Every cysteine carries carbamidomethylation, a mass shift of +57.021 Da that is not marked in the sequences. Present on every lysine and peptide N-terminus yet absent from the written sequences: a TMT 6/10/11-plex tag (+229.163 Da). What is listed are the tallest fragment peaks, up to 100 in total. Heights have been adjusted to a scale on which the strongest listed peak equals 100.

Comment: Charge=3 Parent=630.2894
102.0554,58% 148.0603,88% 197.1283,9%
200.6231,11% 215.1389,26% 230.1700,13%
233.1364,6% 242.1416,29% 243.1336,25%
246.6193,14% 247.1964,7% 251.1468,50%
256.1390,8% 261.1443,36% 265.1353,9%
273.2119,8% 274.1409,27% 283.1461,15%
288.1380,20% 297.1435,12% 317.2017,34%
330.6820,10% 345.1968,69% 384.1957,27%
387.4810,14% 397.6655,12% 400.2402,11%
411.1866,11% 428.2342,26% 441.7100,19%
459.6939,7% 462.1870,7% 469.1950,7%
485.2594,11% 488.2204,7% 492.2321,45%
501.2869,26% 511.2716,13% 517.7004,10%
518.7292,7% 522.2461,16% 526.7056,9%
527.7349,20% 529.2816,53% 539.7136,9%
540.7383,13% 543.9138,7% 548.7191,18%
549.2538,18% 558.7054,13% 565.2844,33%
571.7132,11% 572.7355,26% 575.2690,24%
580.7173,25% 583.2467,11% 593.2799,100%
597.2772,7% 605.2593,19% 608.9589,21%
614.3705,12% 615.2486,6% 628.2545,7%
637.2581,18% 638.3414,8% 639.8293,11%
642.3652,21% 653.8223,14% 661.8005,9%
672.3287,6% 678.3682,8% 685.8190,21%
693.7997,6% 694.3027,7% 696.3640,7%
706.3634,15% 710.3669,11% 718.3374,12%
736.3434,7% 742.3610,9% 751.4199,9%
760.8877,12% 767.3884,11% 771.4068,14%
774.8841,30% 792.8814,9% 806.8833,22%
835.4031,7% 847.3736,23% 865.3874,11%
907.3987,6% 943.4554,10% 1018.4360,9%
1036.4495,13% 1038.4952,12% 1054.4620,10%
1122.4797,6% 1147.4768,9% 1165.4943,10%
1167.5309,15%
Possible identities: not identified

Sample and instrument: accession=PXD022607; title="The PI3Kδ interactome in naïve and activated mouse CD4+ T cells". The analysed material came from Mus musculus. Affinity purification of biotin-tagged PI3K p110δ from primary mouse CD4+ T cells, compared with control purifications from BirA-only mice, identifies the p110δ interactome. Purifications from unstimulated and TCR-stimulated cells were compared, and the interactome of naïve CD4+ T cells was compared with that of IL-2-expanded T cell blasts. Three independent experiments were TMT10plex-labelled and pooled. Conditions of this sample: material: CD4+ T cell blasts; extract: streptavidin affinity purification; mixed: p110δ-AviTag vs control pull-down, unstimulated vs TCR-stimulated. The digestion used trypsin. Spectra were recorded on Q Exactive Plus using HCD fragmentation.